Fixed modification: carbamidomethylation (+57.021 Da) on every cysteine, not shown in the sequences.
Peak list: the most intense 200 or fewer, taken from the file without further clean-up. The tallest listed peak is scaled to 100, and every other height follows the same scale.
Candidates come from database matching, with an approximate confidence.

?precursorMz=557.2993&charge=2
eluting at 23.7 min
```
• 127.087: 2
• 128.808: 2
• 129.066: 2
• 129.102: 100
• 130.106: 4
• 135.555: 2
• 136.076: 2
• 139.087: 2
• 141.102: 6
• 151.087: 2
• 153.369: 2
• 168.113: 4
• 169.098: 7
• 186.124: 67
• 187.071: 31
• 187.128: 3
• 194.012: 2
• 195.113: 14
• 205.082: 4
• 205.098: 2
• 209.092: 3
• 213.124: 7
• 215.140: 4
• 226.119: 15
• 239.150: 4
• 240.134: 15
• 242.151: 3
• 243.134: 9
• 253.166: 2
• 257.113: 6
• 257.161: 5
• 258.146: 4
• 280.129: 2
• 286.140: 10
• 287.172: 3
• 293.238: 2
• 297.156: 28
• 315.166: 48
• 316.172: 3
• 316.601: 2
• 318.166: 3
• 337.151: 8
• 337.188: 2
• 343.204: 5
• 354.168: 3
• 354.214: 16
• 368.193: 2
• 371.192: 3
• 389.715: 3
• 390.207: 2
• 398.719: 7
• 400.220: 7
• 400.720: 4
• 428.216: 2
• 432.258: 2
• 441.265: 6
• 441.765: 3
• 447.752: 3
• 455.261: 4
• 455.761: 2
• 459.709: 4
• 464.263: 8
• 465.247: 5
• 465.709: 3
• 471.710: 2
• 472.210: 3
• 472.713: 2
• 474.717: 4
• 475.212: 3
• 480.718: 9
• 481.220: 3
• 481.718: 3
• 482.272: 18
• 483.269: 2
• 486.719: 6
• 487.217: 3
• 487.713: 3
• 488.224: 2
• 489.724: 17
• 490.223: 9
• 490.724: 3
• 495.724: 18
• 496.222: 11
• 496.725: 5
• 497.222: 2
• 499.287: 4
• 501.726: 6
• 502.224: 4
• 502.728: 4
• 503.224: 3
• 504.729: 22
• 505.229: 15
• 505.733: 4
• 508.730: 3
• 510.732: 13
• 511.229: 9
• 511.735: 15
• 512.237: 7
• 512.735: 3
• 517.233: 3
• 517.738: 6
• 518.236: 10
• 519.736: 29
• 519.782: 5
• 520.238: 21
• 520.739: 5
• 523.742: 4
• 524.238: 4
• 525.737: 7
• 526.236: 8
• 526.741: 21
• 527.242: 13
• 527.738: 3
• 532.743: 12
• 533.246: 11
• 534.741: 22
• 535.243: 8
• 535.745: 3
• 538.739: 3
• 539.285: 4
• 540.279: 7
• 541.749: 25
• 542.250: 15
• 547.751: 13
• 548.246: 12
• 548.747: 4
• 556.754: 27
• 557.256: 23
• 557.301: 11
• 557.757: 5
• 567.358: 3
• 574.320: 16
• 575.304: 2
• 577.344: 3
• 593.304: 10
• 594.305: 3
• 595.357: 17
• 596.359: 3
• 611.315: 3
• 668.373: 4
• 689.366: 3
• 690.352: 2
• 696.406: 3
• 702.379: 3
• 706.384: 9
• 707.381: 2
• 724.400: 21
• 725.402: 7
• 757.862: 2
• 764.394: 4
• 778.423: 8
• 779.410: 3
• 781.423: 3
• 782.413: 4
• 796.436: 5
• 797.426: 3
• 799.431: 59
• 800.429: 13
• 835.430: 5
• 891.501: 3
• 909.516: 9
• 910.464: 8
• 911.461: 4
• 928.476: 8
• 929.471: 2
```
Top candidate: GKEPQKQLEG
Match confidence: secure
PTMs: none
Formula: C47H80N14O17
Calculated monoisotopic mass: 1112.5826 Da
Matched intensity: 35%
Backbone bonds with an ion: 8 of 9
Marked peaks: b2-H2O (168.113), b2-NH3 (169.098), b2 (186.124), y2-H2O (187.071), b2 iso1 (187.128), y2 (205.082), a3 (287.172), b3-H2O (297.156), b3 (315.166), b3 iso1 (316.172), y3 (318.166), internal-PQK (354.214), internal-QLE (371.192), b7-H2O++ (389.715), b7-NH3++ (390.207), b7++ (398.719), y7++ (400.220), y7++ iso1 (400.720), y4-H2O (428.216), b8++ (455.261), b8++ iso1 (455.761), internal-PQKQ (482.272), internal-KQLE (499.287), b9++ (519.782), b5 (540.279), precursor++ (557.301), y5 (574.320), internal-PQKQL (595.357), internal-PQKQL iso1 (596.359), b6 (668.373), y6 (702.379), internal-PQKQLE (724.400), internal-PQKQLE iso1 (725.402), b7-H2O (778.423), b7-NH3 (779.410), y7-H2O (781.423), b7 (796.436), y7 (799.431), y7 iso1 (800.429), b8-H2O (891.501), b8 (909.516), y8-H2O (910.464), y8-H2O iso1 (911.461), y8 (928.476), y8 iso1 (929.471)

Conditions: Protease for the digest: Asp-N. Note that the data were acquired on Orbitrap Exploris 480 with HCD fragmentation.